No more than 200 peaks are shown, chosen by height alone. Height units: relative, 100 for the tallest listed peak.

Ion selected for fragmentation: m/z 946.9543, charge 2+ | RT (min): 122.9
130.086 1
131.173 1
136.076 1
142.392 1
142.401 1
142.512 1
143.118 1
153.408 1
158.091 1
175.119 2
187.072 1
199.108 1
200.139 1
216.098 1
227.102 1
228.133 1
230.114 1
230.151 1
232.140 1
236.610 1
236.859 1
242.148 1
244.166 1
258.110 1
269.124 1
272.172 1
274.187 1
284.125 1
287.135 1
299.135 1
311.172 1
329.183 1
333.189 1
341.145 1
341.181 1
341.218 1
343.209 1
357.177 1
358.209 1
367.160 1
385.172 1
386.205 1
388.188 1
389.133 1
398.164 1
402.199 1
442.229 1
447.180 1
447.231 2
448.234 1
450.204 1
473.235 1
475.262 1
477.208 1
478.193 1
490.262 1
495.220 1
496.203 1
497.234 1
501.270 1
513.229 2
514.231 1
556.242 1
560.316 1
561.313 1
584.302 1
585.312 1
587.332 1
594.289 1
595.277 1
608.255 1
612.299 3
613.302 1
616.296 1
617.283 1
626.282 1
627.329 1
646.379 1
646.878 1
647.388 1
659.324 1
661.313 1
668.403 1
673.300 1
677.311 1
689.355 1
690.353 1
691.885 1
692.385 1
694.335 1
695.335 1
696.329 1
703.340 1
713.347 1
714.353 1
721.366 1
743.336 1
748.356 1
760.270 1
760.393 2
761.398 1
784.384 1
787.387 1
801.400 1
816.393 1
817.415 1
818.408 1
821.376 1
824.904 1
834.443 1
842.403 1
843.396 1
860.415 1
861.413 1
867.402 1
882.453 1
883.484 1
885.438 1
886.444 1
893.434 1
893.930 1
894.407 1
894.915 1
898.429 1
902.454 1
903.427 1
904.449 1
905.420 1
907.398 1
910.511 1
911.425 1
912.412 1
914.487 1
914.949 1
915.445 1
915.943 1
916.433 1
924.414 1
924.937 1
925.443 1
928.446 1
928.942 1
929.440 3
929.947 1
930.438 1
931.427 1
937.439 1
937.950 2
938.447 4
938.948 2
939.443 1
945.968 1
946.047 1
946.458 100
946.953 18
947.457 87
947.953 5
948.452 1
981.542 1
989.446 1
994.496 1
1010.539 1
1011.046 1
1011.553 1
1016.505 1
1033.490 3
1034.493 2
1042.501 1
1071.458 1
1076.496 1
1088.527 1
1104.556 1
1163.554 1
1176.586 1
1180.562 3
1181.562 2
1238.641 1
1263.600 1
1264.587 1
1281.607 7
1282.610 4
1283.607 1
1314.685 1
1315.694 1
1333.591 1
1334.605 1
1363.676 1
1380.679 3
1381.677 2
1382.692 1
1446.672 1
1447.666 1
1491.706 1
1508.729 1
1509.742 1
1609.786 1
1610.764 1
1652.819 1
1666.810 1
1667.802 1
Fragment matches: 175.119 y(1); 232.140 y(2); 333.189 y(3); 447.231 y(4); 560.316 y(5); 689.355 y(6); 817.415 y(7); 1033.490 y(9); 1180.562 y(10); 1281.607 y(11); 1380.679 y(12); 1508.729 y(13); 1609.786 y(14); 1666.810 y(15); 898.429 y(16) 2+; 227.102 b(2); 284.125 b(3); 385.172 b(4); 513.229 b(5); 612.299 b(6); 713.347 b(7); 860.415 b(8); 1076.496 b(10); 1333.591 b(12); 1446.672 b(13); 158.091 y(1)-NH3; 928.446 y(8)-H2O; 1263.600 y(11)-H2O; 1264.587 y(11)-NH3; 1491.706 y(13)-NH3; 824.904 y(15)-H2O 2+; 367.160 b(4)-H2O; 495.220 b(5)-H2O; 496.203 b(5)-NH3; 594.289 b(6)-H2O; 595.277 b(6)-NH3; 695.335 b(7)-H2O; 842.403 b(8)-H2O; 843.396 b(8)-NH3; 929.440 b(9)-H2O; 199.108 a(2); 357.177 a(4); 584.302 a(6); 937.950 precursor-H2O 2+; 938.447 precursor-NH3 2+; 946.953 precursor 2+; 187.072 internal-EG; 200.139 internal-QV-CO; 216.098 internal-NT; 228.133 internal-QV; 230.114 internal-TQ; 258.110 internal-EQ; 269.124 internal-GTQ-H2O; 287.135 internal-GTQ; 311.172 internal-TQV-H2O; 329.183 internal-TQV; 386.205 internal-GTQV; 448.234 y(4) isotope; 514.231 b(5) isotope; 613.302 b(6) isotope; 690.353 y(6) isotope; 714.353 b(7) isotope; 861.413 b(8) isotope; 930.438 b(9)-H2O isotope; 938.948 precursor-NH3 2+ isotope; 939.443 precursor-NH3 2+ 2nd isotope; 1034.493 y(9) isotope; 1181.562 y(10) isotope; 1282.610 y(11) isotope; 1283.607 y(11) 2nd isotope; 1334.605 b(12) isotope; 1381.677 y(12) isotope; 1382.692 y(12) 2nd isotope; 1509.742 y(13) isotope; 1667.802 y(15) isotope
Candidates, best first:
- PEGTQVTFSEQEINTGR [confident]
Elemental formula: C79H125N23O31
Calculated mass: 1891.8912 Da
Mass error: +1.5 ppm
Matched intensity: 29%

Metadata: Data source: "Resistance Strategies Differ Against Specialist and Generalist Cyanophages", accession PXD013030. The sample: organism: Synechococcus; treatment: cyanophage infection. For digestion, trypsin was used. Which instrument and fragmentation? Q Exactive and HCD.